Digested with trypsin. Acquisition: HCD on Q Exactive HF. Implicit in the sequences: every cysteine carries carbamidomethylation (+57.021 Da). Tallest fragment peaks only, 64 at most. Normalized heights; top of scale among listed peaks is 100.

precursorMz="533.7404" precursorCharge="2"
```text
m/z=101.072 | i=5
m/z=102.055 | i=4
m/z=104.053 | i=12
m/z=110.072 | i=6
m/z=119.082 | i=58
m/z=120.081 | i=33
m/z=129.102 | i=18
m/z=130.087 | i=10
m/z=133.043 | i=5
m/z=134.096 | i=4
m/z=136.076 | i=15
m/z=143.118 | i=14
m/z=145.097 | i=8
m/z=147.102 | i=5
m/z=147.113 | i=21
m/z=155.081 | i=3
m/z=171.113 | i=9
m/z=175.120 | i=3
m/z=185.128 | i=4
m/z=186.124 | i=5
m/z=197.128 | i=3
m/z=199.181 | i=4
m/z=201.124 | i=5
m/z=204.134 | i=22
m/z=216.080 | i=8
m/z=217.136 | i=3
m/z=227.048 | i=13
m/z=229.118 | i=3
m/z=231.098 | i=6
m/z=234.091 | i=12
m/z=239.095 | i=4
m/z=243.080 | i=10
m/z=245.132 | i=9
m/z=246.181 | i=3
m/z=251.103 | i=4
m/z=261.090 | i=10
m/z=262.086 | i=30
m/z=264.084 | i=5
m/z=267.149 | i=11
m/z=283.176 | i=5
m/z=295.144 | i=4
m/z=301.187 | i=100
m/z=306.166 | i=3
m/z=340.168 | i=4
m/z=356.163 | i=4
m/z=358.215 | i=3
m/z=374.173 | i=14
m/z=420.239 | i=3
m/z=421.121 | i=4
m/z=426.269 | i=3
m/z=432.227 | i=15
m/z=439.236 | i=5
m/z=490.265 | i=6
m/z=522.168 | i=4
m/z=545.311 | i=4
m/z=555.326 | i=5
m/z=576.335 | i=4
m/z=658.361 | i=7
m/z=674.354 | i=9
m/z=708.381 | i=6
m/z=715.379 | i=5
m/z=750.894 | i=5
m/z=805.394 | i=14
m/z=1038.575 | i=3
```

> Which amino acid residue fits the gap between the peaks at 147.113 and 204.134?
Between the peaks lies a gap of 57.021, matching glycine (G), for which the residue mass is 57.021.

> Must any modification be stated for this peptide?
The answer is no.

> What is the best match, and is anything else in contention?
TCMELMPGK (99%)

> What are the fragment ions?
102.06 E immonium, 104.05 M immonium, 129.10 y1-18, 130.09 y1-17, 133.04 C(cam) immonium, 147.11 y1, 186.12 y2-18, 204.13 y2, 234.09 a2, 262.09 b2, 283.18 y3-18, 301.19 y3, 356.16 int. MEL-18, 374.17 int. MEL, 421.12 int. CME, 432.23 y4, 522.17 b4, 545.31 y5, 674.35 y6, 805.39 y7

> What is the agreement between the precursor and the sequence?
The theoretical value, m/z 533.7401, yields a relative error of +0.5 ppm.